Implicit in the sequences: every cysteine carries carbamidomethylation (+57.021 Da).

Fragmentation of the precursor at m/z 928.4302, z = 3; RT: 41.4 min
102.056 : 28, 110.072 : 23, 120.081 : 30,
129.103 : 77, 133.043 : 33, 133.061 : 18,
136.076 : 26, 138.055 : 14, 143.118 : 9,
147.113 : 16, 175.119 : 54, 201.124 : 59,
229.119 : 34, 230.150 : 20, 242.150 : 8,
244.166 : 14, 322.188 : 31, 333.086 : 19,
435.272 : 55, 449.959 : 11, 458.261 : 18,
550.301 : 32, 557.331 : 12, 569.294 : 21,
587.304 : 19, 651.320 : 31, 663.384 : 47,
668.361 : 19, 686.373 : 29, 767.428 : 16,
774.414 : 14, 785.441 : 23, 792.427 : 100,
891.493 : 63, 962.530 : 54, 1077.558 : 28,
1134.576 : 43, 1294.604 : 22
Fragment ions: 175.119 -> y_1, 322.188 -> y_2, 435.272 -> y_3, 550.301 -> y_4, 663.384 -> y_5, 792.427 -> y_6, 891.493 -> y_7, 962.530 -> y_8, 1077.558 -> y_9, 1134.576 -> y_10, 1294.604 -> y_11, 229.119 -> b_2, 458.261 -> b_4, 587.304 -> b_5, 686.373 -> b_6, 785.441 -> b_7, 774.414 -> y_6-H2O, 569.294 -> b_5-H2O, 668.361 -> b_6-H2O, 767.428 -> b_7-H2O, 102.056 -> a_1, 201.124 -> a_2, 230.150 -> TK internal, 333.086 -> DCG internal, 120.081 -> imm F, 133.043 -> imm C(cam)
Putative IDs:
1) EVTKEVVNSEDGSDCGDAVELDLFR | 99%
Mods: only the fixed ones
Precursor mass error: +3.0 ppm
Matched intensity: 78%
Observed mass: 2782.269 Da
Order taken from the database: E1-V2, T3-K4, N8-D14

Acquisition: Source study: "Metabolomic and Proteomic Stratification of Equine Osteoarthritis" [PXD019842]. The material is from Equus caballus. Conditions of this sample: material: synovial fluid; extract: native (no depletion). Protein cleavage by trypsin. Instrument for these spectra: Q Exactive.